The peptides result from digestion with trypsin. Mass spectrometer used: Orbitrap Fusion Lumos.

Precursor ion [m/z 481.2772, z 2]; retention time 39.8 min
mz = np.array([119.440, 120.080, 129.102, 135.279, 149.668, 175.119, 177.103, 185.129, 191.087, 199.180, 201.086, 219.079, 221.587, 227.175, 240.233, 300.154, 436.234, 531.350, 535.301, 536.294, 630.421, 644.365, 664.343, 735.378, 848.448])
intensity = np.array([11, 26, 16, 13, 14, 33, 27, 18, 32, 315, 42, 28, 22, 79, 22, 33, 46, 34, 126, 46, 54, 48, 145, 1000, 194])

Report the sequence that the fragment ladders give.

The precursor appears at m/z 481.2772 with charge 2+; its neutral mass is 960.540 Da.

y series from the C-terminal end, starting value H2O + H+ (19.018):
y1 175.119: +156.101 = R
y3 436.234: +261.115 = a gap (could be F + N, in either order)
y4 535.301: +99.067 = V
y5 664.343: +129.042 = E
y6 735.378: +71.035 = A
y7 848.448: +113.070 = L/I
MH+ minus the last y ion: 113.10 = L/I

That gives LLAEV[gap 261.115]R; these steps do not settle the rest. Leu and Ile weigh the same, so both are written L.

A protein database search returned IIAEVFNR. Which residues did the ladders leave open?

FN accounts for the 261.115 gap (calc. 261.111).
The peptide's calculated mass is 960.539 Da.

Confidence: high, 99%
Marked peaks:
- imm F, 120.080
- y1, 175.119
- internal IA, 185.129
- a2, 199.180
- internal AE, 201.086
- b2, 227.175
- internal AEV, 300.154
- y3, 436.234
- y4, 535.301
- y5, 664.343
- y6, 735.378
- y7, 848.448